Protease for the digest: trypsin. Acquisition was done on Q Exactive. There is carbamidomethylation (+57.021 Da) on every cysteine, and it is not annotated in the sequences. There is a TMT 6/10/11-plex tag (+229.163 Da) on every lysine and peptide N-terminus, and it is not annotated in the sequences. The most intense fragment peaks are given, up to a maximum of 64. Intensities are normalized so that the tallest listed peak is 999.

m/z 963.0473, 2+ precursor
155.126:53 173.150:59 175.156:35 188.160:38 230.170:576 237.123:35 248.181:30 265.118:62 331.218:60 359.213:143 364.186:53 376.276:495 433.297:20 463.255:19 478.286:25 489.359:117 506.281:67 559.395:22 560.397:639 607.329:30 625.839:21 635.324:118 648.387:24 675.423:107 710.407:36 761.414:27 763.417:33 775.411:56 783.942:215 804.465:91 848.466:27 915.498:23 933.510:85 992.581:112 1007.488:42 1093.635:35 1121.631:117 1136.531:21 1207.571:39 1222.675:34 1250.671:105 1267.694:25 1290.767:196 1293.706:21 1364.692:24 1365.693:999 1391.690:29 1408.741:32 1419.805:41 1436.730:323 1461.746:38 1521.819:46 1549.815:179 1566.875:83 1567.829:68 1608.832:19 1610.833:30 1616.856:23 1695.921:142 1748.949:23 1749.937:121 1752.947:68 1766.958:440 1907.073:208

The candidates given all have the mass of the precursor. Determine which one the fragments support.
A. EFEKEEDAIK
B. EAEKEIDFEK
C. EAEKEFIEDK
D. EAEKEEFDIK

(A)
Count the b and y ions that match: 22 for A, 6 for B, 6 for C and 8 for D.

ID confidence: confident, 99%
Annotation:
230.170,intact tag
331.218,a1
359.213,b1
376.276,y1
478.286,a2
489.359,y2
506.281,b2
560.397,y3
607.329,a3
625.839,b6^2+
635.324,b3
675.423,y4
710.407,y8^2+
763.417,internal-FEKE
775.411,b9^2+
783.942,y9^2+
804.465,y5
915.498,y6-H2O
933.510,y6
992.581,b4
1093.635,a5
1121.631,b5
1222.675,a6
1250.671,b6
1290.767,y7
1365.693,b7
1408.741,a8
1419.805,y8
1436.730,b8
1521.819,a9
1549.815,b9
1566.875,y9